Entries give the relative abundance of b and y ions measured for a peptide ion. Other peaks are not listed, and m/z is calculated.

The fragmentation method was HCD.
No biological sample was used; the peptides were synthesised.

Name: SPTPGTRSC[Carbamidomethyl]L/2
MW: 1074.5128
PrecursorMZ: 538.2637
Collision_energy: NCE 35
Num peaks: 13
132.102 7 y1
185.092 22 b2
286.140 8 b3
292.133 1 y2
395.697 32 y7++
446.221 3 y8++
494.748 1 y9++
535.266 1 y4
636.313 4 y5
693.335 21 y6
790.388 100 y7
891.435 19 y8
944.425 1 b9

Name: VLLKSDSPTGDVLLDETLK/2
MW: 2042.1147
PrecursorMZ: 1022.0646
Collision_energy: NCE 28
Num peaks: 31
147.113 14 y1
213.160 49 b2
260.197 7 y2
326.244 28 b3
361.245 18 y3
454.339 15 b4
490.287 40 y4
541.371 17 b5
605.314 27 y5
656.398 57 b6
663.369 5 b13++
718.398 21 y6
743.430 48 b7
777.425 5 b15++
831.482 17 y7
859.446 100 y16++
892.470 7 b17++
915.988 94 y17++
930.551 26 y8
941.530 6 b9
972.530 17 y18++
1045.578 6 y9
1102.599 18 y10
1113.579 23 b11
1212.647 14 b12
1300.699 81 y12
1325.731 23 b13
1387.731 45 y13
1502.758 25 y14
1553.842 14 b15
1589.791 52 y15

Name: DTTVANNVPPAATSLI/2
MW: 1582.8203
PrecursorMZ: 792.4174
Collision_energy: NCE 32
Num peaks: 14
132.102 8 y1
217.082 4 b2
245.186 14 y2
318.130 8 b3
332.218 3 y3
417.198 10 b4
433.266 2 y4
488.235 9 b5
672.393 4 y7
716.321 9 b7
769.445 100 y8
815.389 29 b8
912.442 3 b9
1080.532 3 b11

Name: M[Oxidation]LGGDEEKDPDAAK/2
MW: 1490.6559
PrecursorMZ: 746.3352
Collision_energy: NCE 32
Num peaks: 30
147.113 17 y1
218.150 16 y2
261.127 24 b2
289.187 26 y3
318.148 7 b3
375.170 2 b4
404.214 3 y4
490.197 6 b5
501.267 100 y5
501.741 1 y9++
559.254 1 y10++
587.765 4 y11++
602.245 2 b11++
616.276 35 y12++
619.239 3 b6
637.764 2 b12++
672.818 8 y13++
744.389 11 y7
748.282 3 b7
873.431 7 y8
876.377 2 b8
991.404 25 b9
1002.474 8 y9
1117.501 4 y10
1174.522 9 y11
1203.483 4 b11
1231.544 32 y12
1274.521 3 b12
1344.628 3 y13
1345.558 4 b13

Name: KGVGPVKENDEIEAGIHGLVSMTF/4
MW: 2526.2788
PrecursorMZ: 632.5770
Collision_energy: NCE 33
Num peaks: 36
166.086 100 y1
186.124 2 b2
267.134 34 y2
285.192 4 b3
342.214 3 b4
398.174 1 y3
398.240 1 b8++
439.266 1 b5
455.261 2 b9++
512.775 8 b10++
538.335 6 b6
546.290 1 b16+++
577.296 7 b11++
591.976 9 b17+++
610.983 42 b18+++
633.838 7 b12++
648.678 21 b19+++
666.430 2 b7
681.701 11 b20+++
698.359 4 b13++
710.711 11 b21+++
729.365 1 y20+++
733.878 3 b14++
754.380 2 y7
754.391 2 b22+++
762.389 5 b15++
795.472 1 b8
818.931 4 b16++
887.460 4 b17++
915.971 5 b18++
972.513 6 b19++
1022.047 5 b20++
1024.542 1 b10
1065.563 7 b21++
1131.083 1 b22++
1153.585 1 b11

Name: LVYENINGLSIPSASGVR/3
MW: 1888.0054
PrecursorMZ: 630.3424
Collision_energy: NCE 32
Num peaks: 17
175.119 13 y1
213.160 16 b2
337.185 4 y7++
376.223 2 b3
393.727 2 y8++
418.241 1 y4
489.278 2 y5
576.310 4 y6
619.309 3 b5
673.363 100 y7
732.393 5 b6
786.447 7 y8
846.436 3 b7
903.457 7 b8
986.563 1 y10
1043.584 3 y11
1157.627 4 y12

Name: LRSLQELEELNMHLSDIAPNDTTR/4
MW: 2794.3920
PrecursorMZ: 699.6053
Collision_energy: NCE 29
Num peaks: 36
175.119 10 y1
299.687 2 b5++
352.172 75 y6++
364.208 3 b6++
377.214 9 y3
387.691 8 y7++
420.751 3 b7++
470.309 2 b4
485.272 3 b8++
492.241 13 y4
598.367 8 b5
606.284 22 y5
663.357 5 b11++
670.334 2 y12++
703.337 100 y6
727.410 24 b6
735.854 2 y13++
774.374 12 y7
792.875 2 y14++
797.406 9 b13++
840.751 5 b22+++
849.417 8 y15++
853.948 10 b14++
874.434 3 b23+++
887.458 3 y8
897.464 8 b15++
913.939 7 y16++
954.978 82 b16++
969.536 8 b8
978.460 7 y17++
1011.520 24 b17++
1047.038 21 b18++
1089.517 6 y10
1098.579 7 b9
1202.601 2 y11
1456.746 4 b12